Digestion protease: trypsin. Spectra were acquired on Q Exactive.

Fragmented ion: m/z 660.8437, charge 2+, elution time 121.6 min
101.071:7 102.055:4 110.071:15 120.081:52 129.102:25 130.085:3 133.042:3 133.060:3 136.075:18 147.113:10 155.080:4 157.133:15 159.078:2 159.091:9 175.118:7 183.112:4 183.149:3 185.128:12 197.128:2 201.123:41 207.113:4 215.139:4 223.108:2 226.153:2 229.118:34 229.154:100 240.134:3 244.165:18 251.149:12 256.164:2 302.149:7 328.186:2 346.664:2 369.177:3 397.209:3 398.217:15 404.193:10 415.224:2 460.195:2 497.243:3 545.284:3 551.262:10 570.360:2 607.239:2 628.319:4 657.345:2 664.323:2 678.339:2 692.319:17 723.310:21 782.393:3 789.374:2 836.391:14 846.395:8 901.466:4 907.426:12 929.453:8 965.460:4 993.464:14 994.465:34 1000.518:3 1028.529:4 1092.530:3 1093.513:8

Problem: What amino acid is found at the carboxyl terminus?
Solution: Leucine or isoleucine, L/I.

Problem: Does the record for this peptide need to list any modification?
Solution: Yes, the peptide is modified: oxidation on M5.

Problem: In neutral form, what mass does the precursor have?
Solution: 1319.673 Da, the result of (m/z minus 1.00728) times 2.

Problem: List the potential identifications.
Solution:
  LHFFM[Oxidation]PGFVPL: almost certain

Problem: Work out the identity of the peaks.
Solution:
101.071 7 unknown
102.055 4 unknown
110.071 15 immonium H
120.081 52 immonium F
129.102 25 unknown
130.085 3 unknown
133.042 3 unknown
133.060 3 unknown
136.075 18 unknown
147.113 10 unknown
155.080 4 unknown
157.133 15 unknown
159.078 2 unknown
159.091 9 unknown
175.118 7 unknown
183.112 4 unknown
183.149 3 unknown
185.128 12 unknown
197.128 2 unknown
201.123 41 unknown
207.113 4 unknown
215.139 4 unknown
223.108 2 unknown
226.153 2 unknown
229.118 34 unknown
229.154 100 y2
240.134 3 unknown
244.165 18 unknown
251.149 12 b2
256.164 2 unknown
302.149 7 int(PGF)
328.186 2 unknown
346.664 2 b5^2+
369.177 3 unknown
397.209 3 unknown
398.217 15 b3
404.193 10 unknown
415.224 2 unknown
460.195 2 unknown
497.243 3 unknown
545.284 3 b4
551.262 10 unknown
570.360 2 unknown
607.239 2 unknown
628.319 4 b5-CH4SO
657.345 2 unknown
664.323 2 a5
678.339 2 unknown
692.319 17 b5
723.310 21 unknown
782.393 3 b7-CH4SO
789.374 2 b6
836.391 14 unknown
846.395 8 b7
901.466 4 unknown
907.426 12 unknown
929.453 8 unknown
965.460 4 a8
993.464 14 b8
994.465 34 unknown
1000.518 3 unknown
1028.529 4 b9-CH4SO
1092.530 3 b9
1093.513 8 unknown

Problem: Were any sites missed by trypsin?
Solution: No missed sites.